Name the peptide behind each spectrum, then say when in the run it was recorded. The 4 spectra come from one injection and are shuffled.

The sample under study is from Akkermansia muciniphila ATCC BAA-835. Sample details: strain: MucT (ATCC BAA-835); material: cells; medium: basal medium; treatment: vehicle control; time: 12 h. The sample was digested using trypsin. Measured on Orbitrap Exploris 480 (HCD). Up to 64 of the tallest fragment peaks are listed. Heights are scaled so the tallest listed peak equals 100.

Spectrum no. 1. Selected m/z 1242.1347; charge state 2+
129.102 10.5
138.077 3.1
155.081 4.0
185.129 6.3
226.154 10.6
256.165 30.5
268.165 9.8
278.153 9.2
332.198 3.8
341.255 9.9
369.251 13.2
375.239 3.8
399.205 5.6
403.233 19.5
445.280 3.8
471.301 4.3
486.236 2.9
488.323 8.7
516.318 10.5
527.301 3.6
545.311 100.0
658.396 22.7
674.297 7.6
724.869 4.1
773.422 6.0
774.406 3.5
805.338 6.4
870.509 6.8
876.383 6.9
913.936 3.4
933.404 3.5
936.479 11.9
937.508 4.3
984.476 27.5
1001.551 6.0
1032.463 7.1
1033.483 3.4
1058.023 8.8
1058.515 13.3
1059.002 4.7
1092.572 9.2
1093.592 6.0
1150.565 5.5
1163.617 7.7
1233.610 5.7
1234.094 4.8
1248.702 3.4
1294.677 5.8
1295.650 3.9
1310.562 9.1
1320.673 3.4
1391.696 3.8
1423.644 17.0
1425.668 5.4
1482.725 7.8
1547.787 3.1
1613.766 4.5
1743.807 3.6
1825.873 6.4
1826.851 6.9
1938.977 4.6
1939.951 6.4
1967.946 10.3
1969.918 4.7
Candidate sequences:
- IAALFPKEMGMMAGVYDIPGIMK, probability 99%
What each peak is: 278.15: y(2); 545.31: y(5); 658.40: y(6); 773.42: y(7); 936.48: y(8); 1092.57: y(10); 1163.62: y(11); 1294.68: y(12); 1482.73: y(14); 1613.77: y(15); 1967.95: y(18); 984.48: y(18)++; 1058.02: y(19)++; 185.13: b(2); 256.17: b(3); 369.25: b(4); 516.32: b(5); 870.51: b(8); 1001.55: b(9); 1320.67: b(12); 1391.70: b(13); 724.87: b(14)++; 1547.79: b(15); 774.41: b(15)++; 1825.87: b(17); 1938.98: b(18); 129.10: y(1)-H2O; 341.26: a(4); 488.32: a(5); 1233.61: prec-NH3++; 155.08: int(PG); 226.15: int(PK); 268.17: int(IPG); 332.20: int(ALF); 399.21: int(PGIM); 403.23: int(AALF); 486.24: int(PKEM); 674.30: int(PKEMGM)
RT: 47.4 min

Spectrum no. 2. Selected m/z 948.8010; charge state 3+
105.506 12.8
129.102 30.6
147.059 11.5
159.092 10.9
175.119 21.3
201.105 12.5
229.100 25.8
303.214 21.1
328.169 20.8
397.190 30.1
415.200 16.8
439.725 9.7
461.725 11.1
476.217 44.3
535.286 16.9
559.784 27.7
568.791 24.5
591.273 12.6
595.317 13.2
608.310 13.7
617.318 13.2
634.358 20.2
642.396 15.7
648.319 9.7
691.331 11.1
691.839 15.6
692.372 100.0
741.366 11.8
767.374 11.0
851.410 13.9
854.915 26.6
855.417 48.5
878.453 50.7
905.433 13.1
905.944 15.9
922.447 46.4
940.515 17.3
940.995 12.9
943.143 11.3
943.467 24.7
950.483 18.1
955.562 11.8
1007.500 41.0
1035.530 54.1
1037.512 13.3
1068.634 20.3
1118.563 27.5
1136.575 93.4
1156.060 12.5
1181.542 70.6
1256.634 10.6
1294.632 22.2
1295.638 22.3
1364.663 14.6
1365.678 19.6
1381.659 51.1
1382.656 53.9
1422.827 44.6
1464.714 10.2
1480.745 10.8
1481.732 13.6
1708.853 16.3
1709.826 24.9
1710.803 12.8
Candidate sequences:
- KGSYVVNCAITPMVSLC[Propionamide]EWPYEKR, probability 90%
What each peak is: 175.12: y(1); 303.21: y(2); 595.32: y(4); 692.37: y(5); 878.45: y(6); 439.73: y(6)++; 1007.50: y(7); 1181.54: y(8); 591.27: y(8)++; 1294.63: y(9); 1381.66: y(10); 691.33: y(10)++; 1480.75: y(11); 854.92: y(13)++; 905.43: y(14)++; 535.29: b(5); 634.36: b(6); 851.41: b(8); 922.45: b(9); 461.73: b(9)++; 1035.53: b(10); 1136.58: b(11); 568.79: b(11)++; 617.32: b(12)++; 1364.66: b(13); 1118.56: b(11)-H2O; 559.78: b(11)-H2O++; 608.31: b(12)-H2O++; 767.37: b(15)-NH3++; 201.11: int(PM-CO); 229.10: int(PM); 328.17: int(PMV); 415.20: int(PMVS); 159.09: immonium W; 691.84: y(10)++ iso1; 855.42: y(13)++ iso1; 1295.64: y(9) iso1; 1382.66: y(10) iso1
RT: 37.1 min

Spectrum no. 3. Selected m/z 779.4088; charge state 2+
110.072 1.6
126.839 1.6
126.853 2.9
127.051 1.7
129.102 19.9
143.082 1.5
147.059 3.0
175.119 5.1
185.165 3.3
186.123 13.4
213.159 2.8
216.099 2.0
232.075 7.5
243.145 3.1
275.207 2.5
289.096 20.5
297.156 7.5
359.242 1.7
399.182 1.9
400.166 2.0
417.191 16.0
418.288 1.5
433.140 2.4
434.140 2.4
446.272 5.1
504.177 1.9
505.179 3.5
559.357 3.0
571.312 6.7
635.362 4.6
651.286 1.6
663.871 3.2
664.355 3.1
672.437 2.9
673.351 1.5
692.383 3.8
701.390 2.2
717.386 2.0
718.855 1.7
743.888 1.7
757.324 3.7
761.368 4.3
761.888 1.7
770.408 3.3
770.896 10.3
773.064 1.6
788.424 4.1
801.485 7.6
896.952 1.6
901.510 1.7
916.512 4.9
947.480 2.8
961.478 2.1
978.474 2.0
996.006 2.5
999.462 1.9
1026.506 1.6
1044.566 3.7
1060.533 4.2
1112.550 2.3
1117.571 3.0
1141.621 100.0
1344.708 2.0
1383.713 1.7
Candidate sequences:
- C[Propionamide]GGKPQDELISAIR, probability 90%
What each peak is: 175.12: y(1); 359.24: y(3); 446.27: y(4); 559.36: y(5); 672.44: y(6); 801.49: y(7); 916.51: y(8); 1044.57: y(9); 1141.62: y(10); 571.31: y(10)++; 635.36: y(11)++; 663.87: y(12)++; 692.38: y(13)++; 232.08: b(2); 289.10: b(3); 417.19: b(4); 757.32: b(7); 999.46: b(9); 1112.55: b(10); 1383.71: b(13); 399.18: b(4)-H2O; 400.17: b(4)-NH3; 147.06: a(1); 770.41: prec-H2O++; 770.90: prec-NH3++; 186.12: int(GK); 243.15: int(GGK)
RT: 24.9 min

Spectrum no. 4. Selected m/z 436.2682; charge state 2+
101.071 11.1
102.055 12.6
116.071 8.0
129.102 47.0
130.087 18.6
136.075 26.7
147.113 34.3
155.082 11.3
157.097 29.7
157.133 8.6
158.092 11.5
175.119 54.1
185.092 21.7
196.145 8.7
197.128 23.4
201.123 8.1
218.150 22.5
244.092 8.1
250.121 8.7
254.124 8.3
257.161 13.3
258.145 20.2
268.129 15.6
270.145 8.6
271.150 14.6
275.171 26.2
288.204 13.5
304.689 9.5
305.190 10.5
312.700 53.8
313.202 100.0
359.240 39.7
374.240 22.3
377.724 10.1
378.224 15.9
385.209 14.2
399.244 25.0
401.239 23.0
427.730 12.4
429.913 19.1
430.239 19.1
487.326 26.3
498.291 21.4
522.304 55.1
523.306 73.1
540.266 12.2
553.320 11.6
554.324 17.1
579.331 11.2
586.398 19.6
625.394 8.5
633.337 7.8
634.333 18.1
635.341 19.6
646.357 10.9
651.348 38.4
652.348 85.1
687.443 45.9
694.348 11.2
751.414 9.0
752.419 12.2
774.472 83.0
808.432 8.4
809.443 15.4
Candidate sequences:
- PSTVLVQK, probability 99%
What each peak is: 147.11: y(1); 275.17: y(2); 374.24: y(3); 487.33: y(4); 586.40: y(5); 687.44: y(6); 774.47: y(7); 185.09: b(2); 385.21: b(4); 498.29: b(5); 129.10: y(1)-H2O; 130.09: y(1)-NH3; 257.16: y(2)-H2O; 268.13: b(3)-H2O; 157.10: a(2); 258.15: a(3); 401.24: int(STVL); 101.07: immonium Q
RT: 11.6 min